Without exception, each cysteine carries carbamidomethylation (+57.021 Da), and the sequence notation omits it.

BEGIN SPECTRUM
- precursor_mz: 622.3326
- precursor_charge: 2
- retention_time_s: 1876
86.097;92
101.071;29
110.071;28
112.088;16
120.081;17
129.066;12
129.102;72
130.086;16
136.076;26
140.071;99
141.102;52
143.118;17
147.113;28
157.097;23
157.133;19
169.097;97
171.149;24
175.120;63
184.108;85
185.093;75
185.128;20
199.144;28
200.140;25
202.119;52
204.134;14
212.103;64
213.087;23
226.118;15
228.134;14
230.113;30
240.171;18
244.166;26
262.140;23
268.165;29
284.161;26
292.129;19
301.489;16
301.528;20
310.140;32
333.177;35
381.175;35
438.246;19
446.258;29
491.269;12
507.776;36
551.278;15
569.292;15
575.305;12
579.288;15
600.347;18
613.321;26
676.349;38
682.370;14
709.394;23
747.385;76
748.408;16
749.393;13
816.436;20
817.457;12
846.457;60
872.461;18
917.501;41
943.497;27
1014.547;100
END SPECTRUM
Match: QTPAVATEIADK
Match probability: 0.99
Formula: C53H90N14O20
Matched intensity: 57%
Bond coverage: 10 of 11
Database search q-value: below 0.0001
Protein's organism: Streptomyces peucetius
Assignments:
147.11 → y1
262.14 → y2
333.18 → y3
446.26 → y4
575.31 → y5
676.35 → y6
747.39 → y7
846.46 → y8
917.50 → y9
1014.55 → y10
507.78 → y10²⁺
230.11 → b2
129.10 → y1-H2O
130.09 → y1-NH3
212.10 → b2-H2O
213.09 → b2-NH3
310.14 → b3-NH3
381.18 → b4-NH3
551.28 → b6-NH3
101.07 → a1
202.12 → a2
613.32 → prec-H2O²⁺
141.10 → int(PA-CO)
157.13 → int(IA-CO)
169.10 → int(PA)
185.13 → int(IA)
268.17 → int(PAV)
569.29 → int(PAVATE)
86.10 → imm. L/I

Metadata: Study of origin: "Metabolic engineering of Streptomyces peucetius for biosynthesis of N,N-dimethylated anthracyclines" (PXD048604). The biological material was derived from Streptomyces peucetius subsp. caesius. Enzymatic digestion was performed using trypsin. The spectra come from Q Exactive HF, and fragmentation was by HCD.